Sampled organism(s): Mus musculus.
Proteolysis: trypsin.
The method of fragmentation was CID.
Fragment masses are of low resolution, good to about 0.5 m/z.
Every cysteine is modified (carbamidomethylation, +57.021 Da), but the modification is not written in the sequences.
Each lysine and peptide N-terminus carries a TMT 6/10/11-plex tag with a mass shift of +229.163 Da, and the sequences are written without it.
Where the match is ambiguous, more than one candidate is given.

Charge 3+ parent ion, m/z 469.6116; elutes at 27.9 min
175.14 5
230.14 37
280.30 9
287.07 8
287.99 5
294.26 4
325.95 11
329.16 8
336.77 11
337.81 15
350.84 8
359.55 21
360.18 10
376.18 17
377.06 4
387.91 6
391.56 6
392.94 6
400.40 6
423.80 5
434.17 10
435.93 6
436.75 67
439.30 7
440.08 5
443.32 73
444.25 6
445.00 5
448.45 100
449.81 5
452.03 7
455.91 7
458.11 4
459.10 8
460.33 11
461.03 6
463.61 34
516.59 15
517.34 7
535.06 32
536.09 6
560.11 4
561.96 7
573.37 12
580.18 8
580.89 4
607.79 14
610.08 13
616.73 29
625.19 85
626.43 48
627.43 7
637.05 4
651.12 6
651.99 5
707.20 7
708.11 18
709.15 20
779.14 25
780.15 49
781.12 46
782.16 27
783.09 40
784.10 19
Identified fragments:
175.14 y1
325.95 y5++
436.75 b4++
463.61 prec-H2O+++
535.06 y4
536.09 y4 isotope
573.37 b6++
616.73 b7++
707.20 y6
Best hit: KLGDCISR
Est. probability: 99%
Mods: only the fixed ones | Precursor error: +0.9 ppm | Explained intensity: 18% | Source protein: CD166 antigen (Alcam, Q61490) | Protein positions: 153-160 | Taxon: Mus musculus | Neutral mass: 1405.813 Da | Residues whose order the peaks leave open: K1-L2, C5-I6